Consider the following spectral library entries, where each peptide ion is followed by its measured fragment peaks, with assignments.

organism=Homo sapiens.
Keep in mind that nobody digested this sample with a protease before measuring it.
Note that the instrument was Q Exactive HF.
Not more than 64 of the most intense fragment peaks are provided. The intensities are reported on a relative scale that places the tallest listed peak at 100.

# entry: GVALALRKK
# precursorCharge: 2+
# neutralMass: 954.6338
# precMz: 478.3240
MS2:
70.066 <25>
72.082 <24> = imm V
74.061 <5>
84.045 <3>
84.081 <28> = imm K-NH3
86.097 <34> = imm L/I
88.076 <6>
100.113 <2>
101.072 <3>
102.056 <3>
110.072 <10>
120.081 <9>
129.102 <100> = a2
130.051 <2>
130.086 <6> = y1-NH3
135.055 <2>
136.076 <7>
143.118 <2> = internal VA-CO
147.113 <7> = y1
156.077 <2>
157.097 <42> = b2
157.108 <2>
157.134 <15> = internal AL-CO
159.076 <2>
159.311 <2>
171.113 <7> = internal VA
173.128 <2>
183.113 <6>
185.128 <8> = internal AL
195.114 <2>
197.129 <2>
199.108 <2>
199.145 <3>
208.912 <2>
228.134 <38> = b3
229.119 <3>
235.112 <3>
244.166 <4>
249.101 <3>
256.165 <2> = internal ALA
267.067 <9>
287.081 <2>
291.112 <4>
333.159 <2>
336.232 <2>
357.673 <2>
364.760 <8> = y6²⁺
372.140 <2>
391.274 <2>
395.898 <2>
404.742 <2>
418.207 <17>
431.309 <3> = y3
434.749 <2>
469.319 <3> = prec-H2O²⁺
487.334 <4>
544.394 <18> = y4
615.431 <72> = y5
630.601 <3>
728.514 <32> = y6
782.521 <4> = y7-NH3
799.551 <76> = y7
955.639 <28> = prec
957.414 <14>
$$$$
Confidence in the match: near certain, 99%

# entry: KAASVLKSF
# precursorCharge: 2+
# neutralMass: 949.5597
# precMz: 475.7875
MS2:
70.066 <11>
72.081 <27> = imm V
74.061 <2>
77.583 <1>
84.045 <3>
84.081 <88> = imm K-NH3
86.097 <35> = imm L/I
87.056 <2>
88.076 <6>
89.060 <7>
90.202 <1>
100.112 <3>
102.055 <1>
102.092 <1>
110.072 <5>
120.081 <11> = imm F
129.102 <100>
133.086 <8>
136.076 <19>
144.580 <2>
146.060 <2>
155.118 <7>
159.076 <2>
159.092 <10>
166.086 <14> = y1
169.134 <2>
171.113 <4>
173.129 <2>
181.097 <6>
183.113 <2> = b2-NH3
188.071 <52>
198.124 <2>
200.140 <3> = b2
201.208 <8>
205.097 <16>
207.113 <6>
230.114 <3> = internal AAS
231.570 <2>
240.134 <3> = internal ASV-H2O
242.186 <8>
253.118 <13> = y2
258.145 <7> = internal ASV
271.176 <3> = b3
275.204 <2>
311.171 <4>
357.150 <2>
371.229 <9> = internal ASVL
373.183 <2>
374.828 <2>
381.213 <12> = y3
429.282 <2> = a5
439.268 <2> = b5-H2O
441.961 <2>
442.265 <3>
457.275 <7> = b5
537.096 <2>
542.367 <5> = a6
550.866 <2>
570.360 <9> = b6
637.806 <2>
648.307 <3>
660.401 <4>
771.436 <4>
776.348 <3>
$$$$
Confidence in the match: near certain, 98%

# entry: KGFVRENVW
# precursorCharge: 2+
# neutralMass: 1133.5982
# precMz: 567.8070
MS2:
84.045 <6> = imm E-H2O
84.081 <82> = imm K-NH3
86.097 <28>
87.056 <2> = imm N
101.071 <3>
101.108 <5> = a1
102.055 <5> = imm E
105.166 <2>
110.071 <9>
120.081 <11> = imm F
129.102 <46>
130.065 <3>
136.076 <11>
141.102 <2>
157.134 <2>
159.092 <22> = imm W
169.097 <2> = b2-NH3
186.124 <5> = b2
188.071 <61>
189.087 <3>
205.097 <29> = y1
208.810 <2>
215.138 <2>
216.097 <6>
228.135 <2>
249.159 <3>
259.164 <2>
263.154 <2>
270.145 <2>
295.968 <2>
304.165 <3> = y2
309.143 <3>
359.667 <3>
393.716 <3>
407.713 <4> = b7-NH3²⁺
410.190 <7>
443.249 <3>
465.762 <2> = b8²⁺
469.270 <2>
512.274 <2>
536.776 <2>
549.419 <2>
574.310 <7>
604.319 <3>
644.622 <2>
703.352 <16> = y5
717.406 <4> = b6
774.422 <6>
785.392 <3> = y6-NH3
787.381 <3>
802.418 <15> = y6
814.420 <14> = b7-NH3
819.373 <10>
831.445 <42> = b7
848.442 <5>
885.491 <4>
902.521 <78> = a8
930.508 <8> = b8
949.487 <17> = y7
1006.510 <100> = y8
1089.444 <3>
1117.584 <7>
1134.606 <27> = prec
1166.875 <3>
$$$$
Confidence in the match: near certain, 99%

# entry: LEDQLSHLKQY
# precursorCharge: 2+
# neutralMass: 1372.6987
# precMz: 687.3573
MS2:
101.072 <26> = imm Q
110.072 <26> = imm H
120.081 <13>
129.103 <35>
136.076 <45> = imm Y
147.640 <7>
182.081 <13> = y1
188.071 <8>
197.129 <8>
205.098 <7>
207.197 <8>
215.139 <100> = a2
215.669 <7>
230.702 <8>
230.755 <7>
231.098 <6>
239.152 <10>
242.149 <10> = internal QL
243.134 <62> = b2
244.093 <31> = internal DQ
247.108 <11>
251.150 <10> = internal HL
281.135 <8>
292.129 <62> = y2-H2O
293.113 <43> = y2-NH3
310.140 <15> = y2
319.112 <9>
338.183 <11> = internal LSH
358.161 <10> = b3
375.187 <12>
438.234 <39> = y3
486.219 <9> = b4
529.728 <9>
559.273 <37>
576.326 <14>
587.818 <10> = b10-H2O²⁺
588.323 <23>
595.273 <17>
597.327 <12>
652.320 <15>
694.352 <14>
707.422 <12>
776.415 <13>
805.381 <13> = b7-H2O
822.451 <12>
823.393 <18> = b7
932.492 <23>
999.526 <23> = y8-NH3
1131.579 <25> = y9
$$$$
Confidence in the match: near certain, 99%

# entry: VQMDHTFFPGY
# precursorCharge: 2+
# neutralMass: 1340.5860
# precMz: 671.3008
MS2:
101.072 <2> = imm Q
110.072 <3> = imm H
117.103 <3>
117.710 <1>
120.081 <15> = imm F
127.087 <2> = internal PG-CO
129.103 <6>
130.394 <1>
132.102 <3>
136.076 <17> = imm Y
142.282 <1>
143.119 <1>
155.082 <29> = internal PG
165.055 <6>
166.087 <2>
173.093 <2>
174.777 <2>
182.082 <10> = y1
187.144 <2>
206.892 <2>
208.582 <8>
208.594 <4>
211.109 <2> = b2-NH3
213.087 <15>
215.139 <23>
216.098 <2>
219.114 <2>
228.135 <8> = b2
231.734 <2>
239.103 <3> = y2
245.128 <2> = internal FP
247.111 <2>
247.130 <2>
252.189 <2>
257.376 <2>
292.414 <2>
336.135 <2>
336.156 <92> = y3
344.182 <100>
398.285 <2>
404.095 <3>
423.356 <2>
427.360 <2>
457.266 <11>
483.223 <3> = y4
562.414 <2>
587.563 <2>
611.264 <4> = b5
632.253 <2>
664.033 <2>
712.308 <10> = b6
751.329 <3>
759.995 <3>
779.315 <5>
831.379 <6> = a7
841.367 <13> = b7-H2O
859.377 <21> = b7
861.368 <3>
907.372 <4>
960.438 <4>
978.449 <16> = a8
988.432 <16> = b8-H2O
1006.449 <48> = b8
1160.515 <3> = b10
$$$$
Confidence in the match: near certain, 99%

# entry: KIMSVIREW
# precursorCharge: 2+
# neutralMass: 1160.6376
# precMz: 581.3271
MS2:
84.045 <2> = imm E-H2O
84.081 <38> = imm K-NH3
86.097 <24> = imm L/I
89.060 <1>
93.165 <1>
100.113 <1>
101.072 <1>
102.055 <1> = imm E
104.054 <2> = imm M
110.072 <4>
116.071 <1>
120.081 <16>
123.081 <1>
129.102 <58>
132.081 <1>
136.076 <7>
150.058 <2>
159.092 <4> = imm W
182.082 <1>
184.074 <1>
188.071 <9>
195.551 <1>
197.129 <2>
197.165 <9>
201.208 <6>
203.118 <11>
205.098 <5> = y1
213.160 <1> = internal VI
214.192 <2> = a2
215.122 <1>
215.139 <5>
224.176 <4> = b2-H2O
242.186 <2> = b2
251.121 <7>
261.090 <1>
406.244 <1> = b7-NH3²⁺
490.241 <2> = y3
603.325 <3> = y4
702.394 <3> = y5
734.385 <2>
789.424 <23> = y6
863.227 <2>
883.400 <25>
920.466 <100> = y7
1014.431 <3>
1033.550 <28> = y8
1158.871 <2>
$$$$
Confidence in the match: near certain, 99%